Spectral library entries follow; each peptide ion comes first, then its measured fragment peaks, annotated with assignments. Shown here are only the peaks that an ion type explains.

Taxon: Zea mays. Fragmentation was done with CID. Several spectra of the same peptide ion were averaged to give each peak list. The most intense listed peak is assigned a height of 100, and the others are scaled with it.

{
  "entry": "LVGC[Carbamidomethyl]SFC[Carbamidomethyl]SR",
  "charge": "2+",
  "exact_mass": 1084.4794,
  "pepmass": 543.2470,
  "peak_list": [
  {"MZ": 242.179, "RelativeIntensity": 2, "assignment": "a3"},
  {"MZ": 408.662, "RelativeIntensity": 6, "assignment": "y6^2"},
  {"MZ": 422.180, "RelativeIntensity": 5, "assignment": "y3"},
  {"MZ": 534.238, "RelativeIntensity": 2, "assignment": "p-H2O^2"},
  {"MZ": 569.240, "RelativeIntensity": 11, "assignment": "y4"},
  {"MZ": 638.251, "RelativeIntensity": 2, "assignment": "y5-H2O"},
  {"MZ": 656.269, "RelativeIntensity": 15, "assignment": "y5"},
  {"MZ": 816.303, "RelativeIntensity": 10, "assignment": "y6"},
  {"MZ": 856.305, "RelativeIntensity": 5, "assignment": "y7-NH3"},
  {"MZ": 873.319, "RelativeIntensity": 100, "assignment": "y7"},
  {"MZ": 972.389, "RelativeIntensity": 13, "assignment": "y8"}
]
}
Estimated confidence: very strong, 99%

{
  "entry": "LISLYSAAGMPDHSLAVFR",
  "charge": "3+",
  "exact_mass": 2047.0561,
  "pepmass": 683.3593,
  "peak_list": [
  {"MZ": 296.190, "RelativeIntensity": 16, "assignment": "b3-H2O"},
  {"MZ": 521.268, "RelativeIntensity": 21, "assignment": "y9^2"},
  {"MZ": 615.300, "RelativeIntensity": 19, "assignment": "y11^2"},
  {"MZ": 650.817, "RelativeIntensity": 26, "assignment": "y12^2"},
  {"MZ": 686.336, "RelativeIntensity": 30, "assignment": "y13^2"},
  {"MZ": 692.401, "RelativeIntensity": 16, "assignment": "y6"},
  {"MZ": 729.852, "RelativeIntensity": 69, "assignment": "y14^2"},
  {"MZ": 811.382, "RelativeIntensity": 71, "assignment": "y15^2"},
  {"MZ": 829.457, "RelativeIntensity": 17, "assignment": "y7"},
  {"MZ": 867.923, "RelativeIntensity": 19, "assignment": "y16^2"},
  {"MZ": 911.440, "RelativeIntensity": 100, "assignment": "y17^2"},
  {"MZ": 967.976, "RelativeIntensity": 14, "assignment": "y18^2"},
  {"MZ": 1041.534, "RelativeIntensity": 63, "assignment": "y9"},
  {"MZ": 1229.593, "RelativeIntensity": 15, "assignment": "y11"}
]
}
Estimated confidence: very strong, 99%

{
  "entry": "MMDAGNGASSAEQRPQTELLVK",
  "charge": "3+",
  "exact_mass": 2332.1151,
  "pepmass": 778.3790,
  "peak_list": [
  {"MZ": 235.087, "RelativeIntensity": 7, "assignment": "a2"},
  {"MZ": 318.107, "RelativeIntensity": 7, "assignment": "MDA internal"},
  {"MZ": 375.122, "RelativeIntensity": 9, "assignment": "MDAG internal"},
  {"MZ": 378.108, "RelativeIntensity": 53, "assignment": "b3"},
  {"MZ": 449.141, "RelativeIntensity": 35, "assignment": "b4"},
  {"MZ": 506.168, "RelativeIntensity": 17, "assignment": "b5"},
  {"MZ": 603.179, "RelativeIntensity": 10, "assignment": "b6-NH3"},
  {"MZ": 620.209, "RelativeIntensity": 13, "assignment": "b6"},
  {"MZ": 670.872, "RelativeIntensity": 10, "assignment": "y11^2"},
  {"MZ": 706.399, "RelativeIntensity": 9, "assignment": "y12^2"},
  {"MZ": 731.238, "RelativeIntensity": 6, "assignment": "b8-NH3"},
  {"MZ": 734.687, "RelativeIntensity": 10, "assignment": "y21^3"},
  {"MZ": 735.019, "RelativeIntensity": 16, "assignment": "y21^3 M+1"},
  {"MZ": 749.899, "RelativeIntensity": 11, "assignment": "y13^2"},
  {"MZ": 750.398, "RelativeIntensity": 13, "assignment": "y13^2 M+1"},
  {"MZ": 772.699, "RelativeIntensity": 50, "assignment": "p-NH3^3"},
  {"MZ": 793.425, "RelativeIntensity": 23, "assignment": "y14^2"},
  {"MZ": 793.926, "RelativeIntensity": 30, "assignment": "y14^2 M+1"},
  {"MZ": 828.944, "RelativeIntensity": 24, "assignment": "y15^2"},
  {"MZ": 857.449, "RelativeIntensity": 47, "assignment": "y16^2"},
  {"MZ": 914.473, "RelativeIntensity": 27, "assignment": "y17^2"},
  {"MZ": 942.979, "RelativeIntensity": 68, "assignment": "y18^2"},
  {"MZ": 978.495, "RelativeIntensity": 52, "assignment": "y19^2"},
  {"MZ": 1027.502, "RelativeIntensity": 21, "assignment": "y20-NH3^2"},
  {"MZ": 1036.008, "RelativeIntensity": 100, "assignment": "y20^2"},
  {"MZ": 1101.535, "RelativeIntensity": 14, "assignment": "y21^2"},
  {"MZ": 1102.031, "RelativeIntensity": 27, "assignment": "y21^2 M+1"}
]
}
Estimated confidence: very strong, 99%

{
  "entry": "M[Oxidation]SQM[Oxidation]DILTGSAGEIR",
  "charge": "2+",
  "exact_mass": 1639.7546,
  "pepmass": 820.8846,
  "peak_list": [
  {"MZ": 235.070, "RelativeIntensity": 9, "assignment": "b2"},
  {"MZ": 288.200, "RelativeIntensity": 9, "assignment": "y2"},
  {"MZ": 345.112, "RelativeIntensity": 19, "assignment": "b3-H2O"},
  {"MZ": 363.130, "RelativeIntensity": 29, "assignment": "b3"},
  {"MZ": 500.279, "RelativeIntensity": 8, "assignment": "y10-NH3^2"},
  {"MZ": 510.154, "RelativeIntensity": 10, "assignment": "b4"},
  {"MZ": 545.297, "RelativeIntensity": 21, "assignment": "y5"},
  {"MZ": 625.185, "RelativeIntensity": 41, "assignment": "b5"},
  {"MZ": 632.331, "RelativeIntensity": 32, "assignment": "y6"},
  {"MZ": 674.266, "RelativeIntensity": 23, "assignment": "b6-CH4SO"},
  {"MZ": 689.347, "RelativeIntensity": 68, "assignment": "y7"},
  {"MZ": 694.830, "RelativeIntensity": 14, "assignment": "y13-H2O^2"},
  {"MZ": 710.278, "RelativeIntensity": 9, "assignment": "a6"},
  {"MZ": 720.250, "RelativeIntensity": 9, "assignment": "b6-H2O"},
  {"MZ": 738.268, "RelativeIntensity": 50, "assignment": "b6"},
  {"MZ": 738.348, "RelativeIntensity": 8, "assignment": "y14-H2O^2"},
  {"MZ": 788.865, "RelativeIntensity": 32, "assignment": "p-CH4SO^2"},
  {"MZ": 789.371, "RelativeIntensity": 51, "assignment": "p-CH4SO^2 M+1"},
  {"MZ": 790.394, "RelativeIntensity": 73, "assignment": "y8"},
  {"MZ": 812.358, "RelativeIntensity": 67, "assignment": "p-NH3^2"},
  {"MZ": 851.349, "RelativeIntensity": 35, "assignment": "b7"},
  {"MZ": 886.434, "RelativeIntensity": 16, "assignment": "y9-NH3"},
  {"MZ": 903.472, "RelativeIntensity": 100, "assignment": "y9"},
  {"MZ": 952.398, "RelativeIntensity": 24, "assignment": "b8"},
  {"MZ": 1016.561, "RelativeIntensity": 21, "assignment": "y10"},
  {"MZ": 1131.574, "RelativeIntensity": 14, "assignment": "y11"},
  {"MZ": 1278.620, "RelativeIntensity": 19, "assignment": "y12"}
]
}
Estimated confidence: very strong, 99%